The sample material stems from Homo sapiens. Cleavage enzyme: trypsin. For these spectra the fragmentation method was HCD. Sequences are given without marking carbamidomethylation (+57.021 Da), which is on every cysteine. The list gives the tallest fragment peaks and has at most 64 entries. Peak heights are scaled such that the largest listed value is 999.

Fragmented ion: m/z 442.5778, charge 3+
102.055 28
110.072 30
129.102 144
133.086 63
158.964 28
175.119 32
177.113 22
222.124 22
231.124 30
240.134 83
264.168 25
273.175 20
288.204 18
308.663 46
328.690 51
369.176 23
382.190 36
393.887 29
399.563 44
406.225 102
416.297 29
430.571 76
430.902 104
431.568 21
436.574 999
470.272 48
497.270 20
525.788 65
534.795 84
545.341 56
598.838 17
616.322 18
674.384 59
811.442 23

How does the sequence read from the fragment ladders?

Charge 3+ and m/z 442.5778 put the neutral mass of the precursor at 1324.712 Da.

y fragments, read from the C-terminus, starting with one water and one proton (19.018):
y1 175.119: +156.101 = R
y2 288.204: +113.085 = L/I
y3 416.297: +128.093 = K
y4 545.341: +129.044 = E
y5 674.384: +129.043 = E
y6 811.442: +137.058 = H
Delta mass, final y ion to intact peptide (MH+): 514.28 = a gap, not read here

From these steps alone: <gap 514.28>HEEKLR. Leu and Ile weigh the same, so both are written L.

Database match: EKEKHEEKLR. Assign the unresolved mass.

514.28 = EKEK (calculated 514.275)
Peptide mass: 1324.710 Da (calculated).

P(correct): 0.99
Annotated peaks: a1+ at 102.06; imm. H at 110.07; y1+ at 175.12; b2-H2O+ at 240.13; y4-H2O++ at 264.17; y4++ at 273.18; y2+ at 288.20; y5-H2O++ at 328.69; b3-H2O+ at 369.18; b6-H2O++ at 382.19; y9+++ at 399.56; y6++ at 406.23; y3+ at 416.30; prec-H2O+++ at 436.57; y7++ at 470.27; b4-H2O+ at 497.27; y8-H2O++ at 525.79; y8++ at 534.80; y4+ at 545.34; y9++ at 598.84; y5+ at 674.38; y6+ at 811.44